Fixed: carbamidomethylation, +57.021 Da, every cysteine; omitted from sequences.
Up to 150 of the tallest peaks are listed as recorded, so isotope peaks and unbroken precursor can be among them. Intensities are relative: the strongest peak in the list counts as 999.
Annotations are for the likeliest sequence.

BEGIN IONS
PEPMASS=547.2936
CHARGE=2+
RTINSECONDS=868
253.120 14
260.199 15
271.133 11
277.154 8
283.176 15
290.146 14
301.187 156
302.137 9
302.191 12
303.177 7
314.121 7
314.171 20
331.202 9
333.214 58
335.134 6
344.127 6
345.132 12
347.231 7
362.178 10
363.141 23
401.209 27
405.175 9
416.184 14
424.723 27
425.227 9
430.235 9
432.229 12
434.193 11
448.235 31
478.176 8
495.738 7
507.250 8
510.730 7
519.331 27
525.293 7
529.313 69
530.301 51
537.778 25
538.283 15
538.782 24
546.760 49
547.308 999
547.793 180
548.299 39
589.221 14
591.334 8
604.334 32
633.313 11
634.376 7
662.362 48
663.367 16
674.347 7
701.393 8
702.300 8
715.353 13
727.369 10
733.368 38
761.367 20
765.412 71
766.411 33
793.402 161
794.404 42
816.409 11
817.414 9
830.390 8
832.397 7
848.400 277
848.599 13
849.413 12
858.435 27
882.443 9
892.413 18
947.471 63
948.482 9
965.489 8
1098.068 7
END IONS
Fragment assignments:
y3-H2O	283.176
y3	301.187
y3 M+1	302.191
y4	432.229
b5	591.334
b6	662.362
b6 M+1	663.367
a7	765.412
a7 M+1	766.411
b7	793.402
b7 M+1	794.404
b9	947.471
b9 M+1	948.482
Proposed peptides:
  RTYIGAMPGK (probable)
Formula: C48H80N14O13S; Precursor mass error: -2.1 ppm; Bond coverage: 4 of 9; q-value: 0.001; Precursor neutral mass: 1092.573 Da

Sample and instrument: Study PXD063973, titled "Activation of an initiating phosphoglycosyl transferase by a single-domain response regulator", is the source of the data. Species: Myxococcus xanthus DK 1622. Sample conditions: strain: DK1622 background; material: cells. The protease here was trypsin. The fragmentation method was HCD, and the measurements were made on Orbitrap Exploris 480.